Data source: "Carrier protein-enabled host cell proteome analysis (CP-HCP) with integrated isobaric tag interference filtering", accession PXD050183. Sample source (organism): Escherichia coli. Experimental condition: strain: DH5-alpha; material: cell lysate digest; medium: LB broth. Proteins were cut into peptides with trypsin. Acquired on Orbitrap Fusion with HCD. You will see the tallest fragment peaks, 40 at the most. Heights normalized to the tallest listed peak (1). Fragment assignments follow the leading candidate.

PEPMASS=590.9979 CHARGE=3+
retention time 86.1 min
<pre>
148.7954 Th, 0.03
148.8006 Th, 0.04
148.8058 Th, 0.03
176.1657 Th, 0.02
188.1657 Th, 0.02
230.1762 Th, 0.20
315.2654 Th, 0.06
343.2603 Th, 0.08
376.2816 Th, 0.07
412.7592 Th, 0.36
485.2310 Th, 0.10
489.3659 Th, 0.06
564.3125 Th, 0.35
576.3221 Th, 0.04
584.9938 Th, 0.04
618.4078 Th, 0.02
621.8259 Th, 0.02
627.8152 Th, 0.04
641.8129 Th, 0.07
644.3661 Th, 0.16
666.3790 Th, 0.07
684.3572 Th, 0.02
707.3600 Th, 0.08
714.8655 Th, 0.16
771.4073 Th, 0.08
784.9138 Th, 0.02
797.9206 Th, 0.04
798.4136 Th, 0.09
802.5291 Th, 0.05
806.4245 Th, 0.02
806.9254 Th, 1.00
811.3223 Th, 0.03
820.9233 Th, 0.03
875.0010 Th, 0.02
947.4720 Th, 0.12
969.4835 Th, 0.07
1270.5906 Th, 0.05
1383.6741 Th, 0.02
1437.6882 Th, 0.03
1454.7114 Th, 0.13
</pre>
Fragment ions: 376.2816 y1+; 489.3659 y2+; 618.4078 y3+; 802.5291 y5+; 564.3125 y8++; 621.8259 y9++; 714.8655 y10++; 343.2603 b1+; 644.3661 b3+; 315.2654 a1+; 584.9938 precursor-H2O+++
ID: [TMT6plex]-IWDSTDALELK[TMT6plex] with a sodium ion in place of a proton (+21.982 Da); the site is not settled
Conf.: 90%
Protein: Dihydrolipoyl dehydrogenase (lpdA, P0A9P2) | Protein positions: 162-172 | Species: Escherichia coli | Observed mass: 1769.972 Da